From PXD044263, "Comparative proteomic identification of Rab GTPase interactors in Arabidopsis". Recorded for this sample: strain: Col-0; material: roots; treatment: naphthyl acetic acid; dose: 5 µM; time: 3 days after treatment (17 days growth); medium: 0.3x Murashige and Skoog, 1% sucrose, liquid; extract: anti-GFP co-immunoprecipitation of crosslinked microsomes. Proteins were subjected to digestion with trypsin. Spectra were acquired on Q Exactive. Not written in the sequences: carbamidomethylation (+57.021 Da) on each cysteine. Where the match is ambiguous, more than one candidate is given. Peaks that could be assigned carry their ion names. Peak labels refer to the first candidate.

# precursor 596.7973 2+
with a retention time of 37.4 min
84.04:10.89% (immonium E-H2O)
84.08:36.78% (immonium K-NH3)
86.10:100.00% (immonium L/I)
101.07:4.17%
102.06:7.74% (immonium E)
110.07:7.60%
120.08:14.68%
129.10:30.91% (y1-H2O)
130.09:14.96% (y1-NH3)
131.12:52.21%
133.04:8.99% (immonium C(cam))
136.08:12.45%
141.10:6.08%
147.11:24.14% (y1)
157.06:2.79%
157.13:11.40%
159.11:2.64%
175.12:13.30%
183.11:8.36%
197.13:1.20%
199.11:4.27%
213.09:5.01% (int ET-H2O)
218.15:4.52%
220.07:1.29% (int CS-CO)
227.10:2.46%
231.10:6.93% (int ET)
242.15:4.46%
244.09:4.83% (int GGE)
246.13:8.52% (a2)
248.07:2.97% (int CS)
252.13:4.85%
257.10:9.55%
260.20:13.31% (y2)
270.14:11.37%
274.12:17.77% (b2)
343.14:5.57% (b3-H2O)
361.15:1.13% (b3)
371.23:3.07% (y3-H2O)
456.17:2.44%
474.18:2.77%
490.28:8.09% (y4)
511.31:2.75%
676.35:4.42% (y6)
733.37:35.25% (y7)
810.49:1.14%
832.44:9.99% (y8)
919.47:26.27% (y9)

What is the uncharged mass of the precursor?
1191.580 Da; that is (m/z − 1.00728) times 2.

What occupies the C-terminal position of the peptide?
It is lysine (K).

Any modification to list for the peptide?
None to report.

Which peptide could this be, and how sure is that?
LCSVGGETELK
Est. probability: 99%
Could also be: none close

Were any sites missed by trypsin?
Zero.

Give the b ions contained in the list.
b2 and b3.

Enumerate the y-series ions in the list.
y1, y2, y4, y6, y7, y8 and y9.

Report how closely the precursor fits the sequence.
The error is -0.4 ppm, given a calculated m/z of 596.7975.